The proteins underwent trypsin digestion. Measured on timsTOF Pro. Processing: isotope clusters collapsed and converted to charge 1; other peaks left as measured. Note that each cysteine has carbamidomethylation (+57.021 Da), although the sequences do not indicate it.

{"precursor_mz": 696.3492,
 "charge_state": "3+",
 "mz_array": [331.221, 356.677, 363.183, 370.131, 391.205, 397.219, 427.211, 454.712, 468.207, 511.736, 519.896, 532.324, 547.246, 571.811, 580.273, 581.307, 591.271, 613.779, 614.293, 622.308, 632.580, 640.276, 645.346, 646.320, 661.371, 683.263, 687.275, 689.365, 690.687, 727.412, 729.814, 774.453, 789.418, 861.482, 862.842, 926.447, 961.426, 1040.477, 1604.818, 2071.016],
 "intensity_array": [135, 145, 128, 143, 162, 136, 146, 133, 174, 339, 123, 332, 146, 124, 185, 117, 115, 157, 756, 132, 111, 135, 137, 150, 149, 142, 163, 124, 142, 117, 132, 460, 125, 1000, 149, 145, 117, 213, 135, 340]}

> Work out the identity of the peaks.
861.482 y7; 614.293 b5; 774.453 y6; 511.736 b9-H2O++; 532.324 y4; 1040.477 b9; 613.779 b10++; 661.371 y5; 926.447 b8; 690.687 prec-NH3+++; 645.346 y10++; 454.712 b8-H2O++; 581.307 y9++

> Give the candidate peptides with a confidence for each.
- HEISFPSQNWSLEMLLR [0.99]

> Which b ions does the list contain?
b5, b8, b9 and b10.